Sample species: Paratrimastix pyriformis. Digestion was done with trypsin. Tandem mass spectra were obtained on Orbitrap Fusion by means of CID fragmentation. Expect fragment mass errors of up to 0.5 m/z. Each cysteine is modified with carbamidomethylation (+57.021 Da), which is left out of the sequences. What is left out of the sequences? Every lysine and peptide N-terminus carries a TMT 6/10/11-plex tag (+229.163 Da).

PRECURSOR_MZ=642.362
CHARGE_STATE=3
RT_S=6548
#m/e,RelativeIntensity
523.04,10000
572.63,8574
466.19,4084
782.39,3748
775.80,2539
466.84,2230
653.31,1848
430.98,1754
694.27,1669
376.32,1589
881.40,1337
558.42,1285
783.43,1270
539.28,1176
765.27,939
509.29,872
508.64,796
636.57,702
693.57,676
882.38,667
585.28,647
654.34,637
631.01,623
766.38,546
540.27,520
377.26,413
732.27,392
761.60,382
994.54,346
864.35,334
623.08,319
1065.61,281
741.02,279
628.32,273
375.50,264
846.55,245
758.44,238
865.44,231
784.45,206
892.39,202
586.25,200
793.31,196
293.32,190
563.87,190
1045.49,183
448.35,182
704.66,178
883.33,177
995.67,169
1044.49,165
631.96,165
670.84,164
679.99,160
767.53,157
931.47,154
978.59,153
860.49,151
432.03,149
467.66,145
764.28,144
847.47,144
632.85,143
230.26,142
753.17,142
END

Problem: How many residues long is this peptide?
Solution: Length: 12 residues.

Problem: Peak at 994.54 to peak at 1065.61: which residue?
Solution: It works out to 71.07, which fits alanine (A) (residue mass 71.04).

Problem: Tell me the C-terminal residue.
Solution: It is lysine (K).

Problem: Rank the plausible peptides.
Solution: FAHFQALVENYK (99%)

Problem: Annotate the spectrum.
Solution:
y1: 376.32
b5++: 430.98
b6++: 466.19
b7++: 523.04
y2: 539.28
y2 13C: 540.27
b8++: 572.63
b3: 585.28
b3 13C: 586.25
y3: 653.31
y3 13C: 654.34
b10++: 694.27
b4: 732.27
y4-NH3: 765.27
y4-NH3 13C: 766.38
b11++: 775.80
y4: 782.39
y4 13C: 783.43
y5-NH3: 864.35
y5-NH3 13C: 865.44
y5: 881.40
y5 13C: 882.38
b6: 931.47
y6: 994.54
y6 13C: 995.67
b7: 1044.49
y7: 1065.61